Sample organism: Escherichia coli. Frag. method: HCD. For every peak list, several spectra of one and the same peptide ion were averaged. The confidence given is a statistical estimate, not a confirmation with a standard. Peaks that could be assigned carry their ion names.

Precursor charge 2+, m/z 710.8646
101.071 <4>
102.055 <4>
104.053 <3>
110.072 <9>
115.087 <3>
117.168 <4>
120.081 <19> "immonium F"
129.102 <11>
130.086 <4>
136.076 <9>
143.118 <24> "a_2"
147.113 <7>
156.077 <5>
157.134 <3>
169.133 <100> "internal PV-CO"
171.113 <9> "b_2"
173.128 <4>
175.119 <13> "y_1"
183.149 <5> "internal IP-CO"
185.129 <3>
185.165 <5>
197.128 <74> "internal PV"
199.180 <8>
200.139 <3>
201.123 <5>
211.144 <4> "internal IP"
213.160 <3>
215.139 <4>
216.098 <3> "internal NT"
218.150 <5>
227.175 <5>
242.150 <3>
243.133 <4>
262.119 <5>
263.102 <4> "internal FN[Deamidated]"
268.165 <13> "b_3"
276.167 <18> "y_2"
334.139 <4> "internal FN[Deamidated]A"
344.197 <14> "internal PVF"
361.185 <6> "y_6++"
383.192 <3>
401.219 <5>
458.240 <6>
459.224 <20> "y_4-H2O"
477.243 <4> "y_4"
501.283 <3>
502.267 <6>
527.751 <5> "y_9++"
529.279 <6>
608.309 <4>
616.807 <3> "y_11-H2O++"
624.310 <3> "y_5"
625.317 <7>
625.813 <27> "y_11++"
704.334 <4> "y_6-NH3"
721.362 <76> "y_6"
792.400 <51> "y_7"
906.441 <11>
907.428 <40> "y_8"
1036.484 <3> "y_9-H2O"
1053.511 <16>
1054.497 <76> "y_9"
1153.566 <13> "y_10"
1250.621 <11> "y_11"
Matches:
  GIPVFN[Deamidated]APFSNTR (99%)
Matched intensity: 77%
Bond coverage: 10 of 12
Protein match: D-3-phosphoglycerate dehydrogenase (serA, P0A9T0)
Protein positions: 98-110
Species: Escherichia coli